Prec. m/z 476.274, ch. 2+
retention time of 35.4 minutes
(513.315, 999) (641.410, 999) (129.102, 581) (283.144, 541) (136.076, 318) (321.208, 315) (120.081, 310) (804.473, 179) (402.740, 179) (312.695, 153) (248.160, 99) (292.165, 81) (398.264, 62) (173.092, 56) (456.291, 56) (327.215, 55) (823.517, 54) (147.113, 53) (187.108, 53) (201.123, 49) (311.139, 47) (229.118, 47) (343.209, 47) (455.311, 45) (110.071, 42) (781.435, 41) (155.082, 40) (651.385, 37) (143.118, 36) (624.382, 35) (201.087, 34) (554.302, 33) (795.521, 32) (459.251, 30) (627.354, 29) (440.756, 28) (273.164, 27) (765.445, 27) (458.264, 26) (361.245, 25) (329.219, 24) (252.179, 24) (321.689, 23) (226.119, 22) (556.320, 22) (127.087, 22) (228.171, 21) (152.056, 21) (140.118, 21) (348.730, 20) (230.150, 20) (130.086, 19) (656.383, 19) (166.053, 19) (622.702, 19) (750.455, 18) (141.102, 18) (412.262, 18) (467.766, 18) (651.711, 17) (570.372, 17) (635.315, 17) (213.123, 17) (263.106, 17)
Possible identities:
#1 FYKGIRPA | 99%
PTMs: none; Cleavages seen: 6 of 7; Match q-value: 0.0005; Protein match: ATP synthase F(1) complex subunit alpha, mitochondrial (ATP5F1A, P25705); Location: 400-407; Protein's organism: Homo sapiens; Measured neutral mass: 950.533 Da
Peak identities: 120.081: Imm-F, 136.076: Imm-Y, 187.108: y2, 283.144: a2, 292.165: YK internal, 311.139: b2, 312.695: y6-NH3++, 321.208: y6++, 327.215: GIR internal, 343.209: y3, 402.740: y7++, 455.311: KGIR internal, 456.291: y4, 467.766: precursor-NH3++, 513.315: y5, 624.382: y6-NH3, 641.410: y6, 765.445: b6, 804.473: y7

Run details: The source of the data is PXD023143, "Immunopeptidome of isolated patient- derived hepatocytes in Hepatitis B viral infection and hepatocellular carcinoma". Taxon: Homo sapiens. Peptides analyzed as is, no protease digest. Spectra from Orbitrap Fusion Lumos, fragmentation method HCD.